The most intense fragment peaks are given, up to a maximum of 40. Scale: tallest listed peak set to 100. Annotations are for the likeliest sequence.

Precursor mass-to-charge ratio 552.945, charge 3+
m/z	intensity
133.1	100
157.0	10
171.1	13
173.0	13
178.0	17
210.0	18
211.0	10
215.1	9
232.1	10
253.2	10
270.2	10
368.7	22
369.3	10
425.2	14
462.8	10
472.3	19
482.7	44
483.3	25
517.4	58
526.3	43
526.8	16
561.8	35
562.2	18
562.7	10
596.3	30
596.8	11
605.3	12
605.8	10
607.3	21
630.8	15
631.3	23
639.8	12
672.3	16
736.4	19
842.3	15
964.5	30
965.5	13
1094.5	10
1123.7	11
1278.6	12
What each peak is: {"y1 +N": 133.1, "y2 +V": 232.1, "b2 +IR": 270.2, "b5 +ISH": 607.3, "b6 +E": 736.4, "b6++": 368.7, "b7++ +L": 425.2, "b8 +D": 964.5, "b8++": 482.7, "b9++ +S": 526.3, "b10++ +A": 561.8, "b11++ +S": 605.3, "y2-NH3": 215.1, "b2-NH3": 253.2, "b9-H2O++": 517.4, "b11-H2O++": 596.3, "b12-H2O": 1278.6, "b12-H2O++": 639.8, "b8 iso1": 965.5}
Best match: IRISHELDSASSEVN
ID confidence: secure
Modifications: none | Formula: C68H113N21O27 | Calculated mass: 1655.8115 Da | Share of listed intensity explained: 63% | Cleavages seen: 10 of 14 | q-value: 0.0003 | Precursor neutral mass: 1655.813 Da

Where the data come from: Protein cleavage by trypsin. Frag. method: HCD. Low-resolution MS/MS; allow 0.5 m/z on fragment masses.